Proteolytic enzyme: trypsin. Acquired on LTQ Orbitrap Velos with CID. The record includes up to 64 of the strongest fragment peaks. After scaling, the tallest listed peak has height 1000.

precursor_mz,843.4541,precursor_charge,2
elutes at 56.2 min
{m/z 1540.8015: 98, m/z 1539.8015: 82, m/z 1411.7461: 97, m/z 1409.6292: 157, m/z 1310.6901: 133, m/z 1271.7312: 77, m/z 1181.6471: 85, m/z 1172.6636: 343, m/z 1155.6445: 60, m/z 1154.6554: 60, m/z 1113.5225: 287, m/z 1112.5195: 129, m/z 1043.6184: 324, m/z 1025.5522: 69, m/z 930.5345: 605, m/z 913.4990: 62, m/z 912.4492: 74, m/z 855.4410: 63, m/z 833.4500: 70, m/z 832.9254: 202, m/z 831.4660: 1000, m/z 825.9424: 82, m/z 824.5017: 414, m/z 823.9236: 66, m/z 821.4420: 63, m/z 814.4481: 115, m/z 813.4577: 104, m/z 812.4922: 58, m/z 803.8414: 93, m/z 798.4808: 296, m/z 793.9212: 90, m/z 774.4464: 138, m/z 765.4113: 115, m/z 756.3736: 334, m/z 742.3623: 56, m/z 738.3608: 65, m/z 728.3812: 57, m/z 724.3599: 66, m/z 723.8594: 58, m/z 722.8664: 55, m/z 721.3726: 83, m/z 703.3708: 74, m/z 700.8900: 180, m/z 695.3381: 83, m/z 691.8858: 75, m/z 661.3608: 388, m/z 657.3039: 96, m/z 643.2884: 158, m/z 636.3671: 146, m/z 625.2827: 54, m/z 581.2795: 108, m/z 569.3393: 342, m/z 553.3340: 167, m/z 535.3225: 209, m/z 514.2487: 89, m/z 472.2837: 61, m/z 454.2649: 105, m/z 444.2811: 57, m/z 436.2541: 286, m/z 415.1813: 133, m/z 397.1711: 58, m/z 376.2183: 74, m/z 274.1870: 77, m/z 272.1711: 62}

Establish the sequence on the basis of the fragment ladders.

Given a precursor m/z of 843.4541 and a charge of 2+, the neutral mass equals 1684.894 Da.

We read the y series from the C-terminus, starting from water plus a proton (19.018):
y? 376.2183: +357.2005 = a stretch that the mass alone does not identify
y? 661.3608: +285.1425 = a gap consistent with E + R, or V + W
y? 774.4464: +113.0856 = L/I
y? 831.4660: +57.0196 = G
y? 930.5345: +99.0685 = V
y? 1043.6184: +113.0839 = L/I
y? 1172.6636: +129.0452 = E
y? 1271.7312: +99.0676 = V
From the last y ion up to MH+: 414.17 = a stretch that the mass alone does not identify

The b ions, taken from the N-terminus, build up from a proton (1.007):
b? 415.1813: +414.1740 = a stretch that the mass alone does not identify
b? 514.2487: +99.0674 = V
b? 643.2884: +129.0397 = E
b? 756.3736: +113.0852 = L/I
b? 855.4410: +99.0674 = V
b? 1025.5522: +170.1112 = a gap consistent with A + V, or G + L/I
b? 1181.6471: +156.0949 = R
b? 1310.6901: +129.0430 = E
b? 1411.7461: +101.0560 = T
b? 1539.8015: +128.0554 = Q
Step from the last b ion to MH+ less water: 128.09 = K

Putting the steps together: [gap 414.1740]VELVGLRETQK. This is not a full sequence. L = Leu or Ile.

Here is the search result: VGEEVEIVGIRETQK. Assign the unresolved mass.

414.1740 Da is VGEE, whose residues add up to 414.175.
Its calculated mass is 1684.900 Da, and the precursor gives 1684.894.

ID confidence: almost certain, 99%
Interpreted peaks: 376.2183 (y_3); 661.3608 (y_5); 774.4464 (y_6); 831.4660 (y_7); 930.5345 (y_8); 1043.6184 (y_9); 1172.6636 (y_10); 1271.7312 (y_11); 636.3671 (y_11^2); 700.8900 (y_12^2); 765.4113 (y_13^2); 793.9212 (y_14^2); 415.1813 (b_4); 514.2487 (b_5); 643.2884 (b_6); 756.3736 (b_7); 855.4410 (b_8); 1025.5522 (b_10); 1181.6471 (b_11); 1310.6901 (b_12); 1411.7461 (b_13); 1539.8015 (b_14); 813.4577 (y_7-H2O); 814.4481 (y_7-NH3); 913.4990 (y_8-NH3); 1154.6554 (y_10-H2O); 1155.6445 (y_10-NH3); 691.8858 (y_12-H2O^2); 397.1711 (b_4-H2O); 625.2827 (b_6-H2O); 738.3608 (b_7-H2O); 728.3812 (a_7); 1540.8015 (b_14+i)